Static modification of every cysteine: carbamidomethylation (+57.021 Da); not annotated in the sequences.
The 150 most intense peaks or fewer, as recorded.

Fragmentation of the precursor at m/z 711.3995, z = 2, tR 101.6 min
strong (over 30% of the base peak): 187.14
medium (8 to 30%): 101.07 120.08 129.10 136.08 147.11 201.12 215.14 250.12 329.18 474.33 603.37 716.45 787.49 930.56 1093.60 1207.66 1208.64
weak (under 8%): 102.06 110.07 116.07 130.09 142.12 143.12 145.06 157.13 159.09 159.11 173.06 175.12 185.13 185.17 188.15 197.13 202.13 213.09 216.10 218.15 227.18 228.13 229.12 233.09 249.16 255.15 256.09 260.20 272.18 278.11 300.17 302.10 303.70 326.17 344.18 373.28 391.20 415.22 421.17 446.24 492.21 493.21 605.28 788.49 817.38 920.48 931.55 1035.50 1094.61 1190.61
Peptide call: TINYE[+14.0157]AIETLLK
Match probability: 90%
Calculated monoisotopic mass: 1420.7813 Da
Precursor error: +2.2 ppm
Matched intensity: 70%
Cleavages seen: 10 of 11
Observed mass: 1420.784 Da
Order not fixed by the main ion series: T1-I2
Peak identities: 147.11 (y1), 260.20 (y2), 373.28 (y3), 474.33 (y4), 603.37 (y5), 716.45 (y6), 787.49 (y7), 930.56 (y8), 1093.60 (y9), 1207.66 (y10), 215.14 (b2), 329.18 (b3), 129.10 (y1-H2O), 130.09 (y1-NH3), 1190.61 (y10-NH3), 197.13 (b2-H2O), 187.14 (a2), 157.13 (internal AI-CO), 185.13 (internal AI), 227.18 (internal LL), 228.13 (internal IN), 250.12 (internal NY-CO), 278.11 (internal NY), 326.17 (internal IET-H2O), 344.18 (internal IET), 391.20 (internal INY), 415.22 (internal AIET), 421.17 (internal NYE[+14.0157]), 492.21 (internal NYE[+14.0157]A), 102.06 (E immonium), 136.08 (Y immonium), 188.15 (a2 isotope), 788.49 (y7 isotope), 1094.61 (y9 isotope)

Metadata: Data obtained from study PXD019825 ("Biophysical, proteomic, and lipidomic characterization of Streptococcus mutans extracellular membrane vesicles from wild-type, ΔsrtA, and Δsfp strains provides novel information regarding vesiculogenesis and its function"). The sample derives from Streptococcus mutans serotype C. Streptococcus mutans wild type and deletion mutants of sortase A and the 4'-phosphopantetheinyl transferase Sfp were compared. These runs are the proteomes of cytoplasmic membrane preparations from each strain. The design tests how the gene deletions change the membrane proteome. Sample details: material: cytoplasmic membrane; medium: Terleckyj defined medium; genotype: srtA deletion. Proteins were proteolysed with trypsin. Instrument = Q Exactive HF.